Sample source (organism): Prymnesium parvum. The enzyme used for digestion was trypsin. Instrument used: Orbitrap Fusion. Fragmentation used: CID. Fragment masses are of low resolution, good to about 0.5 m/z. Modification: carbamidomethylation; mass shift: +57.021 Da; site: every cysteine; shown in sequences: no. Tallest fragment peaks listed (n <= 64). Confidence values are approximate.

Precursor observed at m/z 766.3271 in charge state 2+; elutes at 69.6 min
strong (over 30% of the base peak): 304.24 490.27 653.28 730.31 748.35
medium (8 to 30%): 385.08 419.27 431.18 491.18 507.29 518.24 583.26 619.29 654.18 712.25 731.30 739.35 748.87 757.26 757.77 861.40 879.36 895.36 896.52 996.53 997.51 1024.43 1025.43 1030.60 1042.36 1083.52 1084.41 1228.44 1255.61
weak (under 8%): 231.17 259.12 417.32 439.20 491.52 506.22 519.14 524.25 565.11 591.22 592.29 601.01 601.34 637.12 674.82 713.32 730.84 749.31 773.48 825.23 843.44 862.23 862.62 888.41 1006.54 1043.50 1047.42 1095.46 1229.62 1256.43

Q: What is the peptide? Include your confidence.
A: EFGDSTELYADER
Reliability: near certain, 99%

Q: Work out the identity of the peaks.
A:
y5+	653.28
y4+	490.27
y2+	304.24
b7-H2O+	748.35
y3+	419.27
b8-H2O+	861.40
y7+	895.36
b9-H2O+	1024.43
b4-H2O+	431.18
y5+ iso1	654.18
b8+	879.36
prec-H2O++	757.26
y9+	1083.52
y8+	996.53
y11+	1255.61
y8+ iso1	997.51
b6-H2O+	619.29
y4+ iso1	491.18
b11+	1228.44
b9-H2O+ iso1	1025.43
b9+	1042.36
y9+ iso1	1084.41
y7+ iso1	896.52
b5-H2O+	518.24
b2-H2O+	259.12
b11+ iso1	1229.62
b8-H2O+ iso1	862.23
b9+ iso1	1043.50
y11+ iso1	1256.43
y7-H2O++	439.20
b10-H2O+	1095.46

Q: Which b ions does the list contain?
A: b8, b9 and b11.